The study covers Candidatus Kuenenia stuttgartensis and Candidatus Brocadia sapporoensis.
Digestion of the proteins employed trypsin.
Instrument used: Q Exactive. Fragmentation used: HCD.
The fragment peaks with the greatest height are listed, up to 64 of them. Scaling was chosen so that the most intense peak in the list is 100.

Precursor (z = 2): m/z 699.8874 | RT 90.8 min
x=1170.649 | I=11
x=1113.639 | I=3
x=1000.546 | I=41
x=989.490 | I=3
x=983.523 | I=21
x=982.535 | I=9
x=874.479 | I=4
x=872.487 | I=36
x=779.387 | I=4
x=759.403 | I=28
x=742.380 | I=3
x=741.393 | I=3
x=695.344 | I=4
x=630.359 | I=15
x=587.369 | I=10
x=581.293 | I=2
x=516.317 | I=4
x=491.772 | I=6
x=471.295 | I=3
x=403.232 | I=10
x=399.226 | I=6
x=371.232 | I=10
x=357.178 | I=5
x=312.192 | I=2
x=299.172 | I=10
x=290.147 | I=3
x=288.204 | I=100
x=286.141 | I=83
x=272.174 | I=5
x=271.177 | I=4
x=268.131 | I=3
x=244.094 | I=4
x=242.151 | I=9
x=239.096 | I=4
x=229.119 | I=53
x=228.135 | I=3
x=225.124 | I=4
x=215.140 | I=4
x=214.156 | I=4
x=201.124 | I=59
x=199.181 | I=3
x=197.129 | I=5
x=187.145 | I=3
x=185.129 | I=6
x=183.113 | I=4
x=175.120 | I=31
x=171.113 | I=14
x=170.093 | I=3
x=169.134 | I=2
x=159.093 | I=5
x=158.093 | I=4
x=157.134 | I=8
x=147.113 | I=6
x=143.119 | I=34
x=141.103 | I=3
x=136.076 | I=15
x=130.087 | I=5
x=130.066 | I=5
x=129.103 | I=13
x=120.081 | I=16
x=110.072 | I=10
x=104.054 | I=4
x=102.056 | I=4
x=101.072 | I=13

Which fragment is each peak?
175.120: y1 +R
288.204: y2 +I
403.232: y3 +D
516.317: y4 +I
630.359: y5 +N
759.403: y6 +E
872.487: y7 +L
1000.546: y8 +Q
1113.639: y9 +I
1170.649: y10 +G
229.119: b2 +DL
286.141: b3 +G
399.226: b4 +I
158.093: y1-NH3
271.177: y2-NH3
741.393: y6-H2O
742.380: y6-NH3
982.535: y8-H2O
983.523: y8-NH3
491.772: y8-H2O²⁺
268.131: b3-H2O
201.124: a2
371.232: a4
143.119: LG-CO internal
171.113: LG internal
214.156: IQ-CO internal
228.135: NI internal
242.151: IQ internal
244.094: EN internal
299.172: GIQ internal
357.178: LEN internal
101.072: Imm-Q
102.056: Imm-E

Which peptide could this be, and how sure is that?
DLGIQLENIDIR 99%

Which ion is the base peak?
m/z 288.204 represents y2, namely the last 2 residues (IR), charge 1+.

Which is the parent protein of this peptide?
Chaperonin GroEL (groEL_3, A0A2C9CFG1, Kuenenia stuttgartiensis), residues 303 to 314; it is shared, with other genes numbering 1.